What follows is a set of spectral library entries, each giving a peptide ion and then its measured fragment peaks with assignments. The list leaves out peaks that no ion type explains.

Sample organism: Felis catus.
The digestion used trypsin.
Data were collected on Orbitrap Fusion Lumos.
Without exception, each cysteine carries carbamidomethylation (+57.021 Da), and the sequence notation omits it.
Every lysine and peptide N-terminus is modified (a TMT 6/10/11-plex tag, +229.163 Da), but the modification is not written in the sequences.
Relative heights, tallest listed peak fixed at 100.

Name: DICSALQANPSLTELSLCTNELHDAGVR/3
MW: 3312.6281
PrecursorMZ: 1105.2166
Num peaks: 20
101.070 8 imm Q
175.118 17 y1
185.092 14 internal PS
230.169 18 cleaved tag
331.208 17 y3
345.196 16 b1
402.246 46 y4
618.309 19 b3
654.330 19 y6
705.341 28 b4
767.414 19 y7
776.380 100 b5
889.463 86 b6
1010.501 27 y9
1017.521 89 b7
1088.554 66 b8
1111.540 27 y10
1202.599 92 b9
1271.577 39 y11
1471.687 32 y13
How sure: confident

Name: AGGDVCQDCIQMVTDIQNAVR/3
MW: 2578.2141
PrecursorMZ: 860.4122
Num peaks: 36
101.070 9 imm Q
133.042 25 imm C(cam)
175.118 22 y1
230.170 18 cleaved tag
242.149 9 internal IQ
244.092 10 internal QD
260.106 7 internal VC
274.186 5 y2
276.064 8 internal DC
289.096 13 internal CQ
301.207 5 b1
345.223 5 y3
404.122 19 internal CQD
442.240 6 y4-NH3
459.266 9 y4
530.276 82 b4
587.324 16 y5
601.348 8 a5
629.344 100 b5
700.409 52 y6
761.377 10 a6
789.374 56 b6
815.435 26 y7
916.482 70 y8
917.430 19 b7
1015.550 50 y9
1032.459 44 b8
1146.589 40 y10
1164.491 13 a9
1192.489 35 b9
1256.629 6 y11-H2O
1257.625 14 y11-NH3
1274.645 29 y11
1277.580 7 a10
1305.572 12 b10
1433.633 6 b11
How sure: confident